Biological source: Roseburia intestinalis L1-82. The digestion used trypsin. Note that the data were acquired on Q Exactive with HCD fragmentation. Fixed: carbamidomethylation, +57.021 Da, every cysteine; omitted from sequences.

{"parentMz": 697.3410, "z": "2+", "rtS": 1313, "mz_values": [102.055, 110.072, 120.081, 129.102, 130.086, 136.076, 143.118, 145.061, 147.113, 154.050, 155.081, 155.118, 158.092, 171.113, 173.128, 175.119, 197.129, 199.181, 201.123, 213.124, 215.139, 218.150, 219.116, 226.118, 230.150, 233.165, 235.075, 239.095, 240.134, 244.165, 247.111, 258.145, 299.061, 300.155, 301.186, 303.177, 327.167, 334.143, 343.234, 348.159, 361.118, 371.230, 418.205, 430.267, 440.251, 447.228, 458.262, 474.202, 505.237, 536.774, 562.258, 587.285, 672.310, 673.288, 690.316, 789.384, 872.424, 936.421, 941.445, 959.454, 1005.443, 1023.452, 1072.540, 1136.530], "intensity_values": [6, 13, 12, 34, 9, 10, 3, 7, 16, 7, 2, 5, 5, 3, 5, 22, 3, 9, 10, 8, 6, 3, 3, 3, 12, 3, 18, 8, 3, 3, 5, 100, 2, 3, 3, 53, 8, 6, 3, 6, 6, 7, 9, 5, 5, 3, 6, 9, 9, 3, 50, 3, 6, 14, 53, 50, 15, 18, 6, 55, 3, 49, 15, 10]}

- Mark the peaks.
  int. GI-CO: 143.12
b2: 145.06
y1-NH3: 158.09
int. GI: 171.11
int. LS-CO: 173.13
y1: 175.12
int. LS: 201.12
int. M(ox)V-CO: 219.12
a3: 230.15
int. SM(ox): 235.08
b3-H2O: 240.13
int. M(ox)V: 247.11
b3: 258.15
y3: 303.18
int. SM(ox)V: 334.14
a4: 343.23
int. LSM(ox): 348.16
b4: 371.23
y4: 418.21
a5: 430.27
b5-H2O: 440.25
int. LSM(ox)V: 447.23
b5: 458.26
y5: 505.24
y6: 562.26
b6-H2O: 587.29
y7-H2O: 672.31
y7-NH3: 673.29
y7: 690.32
y8: 789.38
b9-NH3: 872.42
y9: 936.42
b10-NH3: 959.45
y10-H2O: 1005.44
y10: 1023.45
y11-CH4SO: 1072.54
y11: 1136.53

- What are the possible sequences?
  SGILSM(ox)VQGSDGAR (secure, 99%)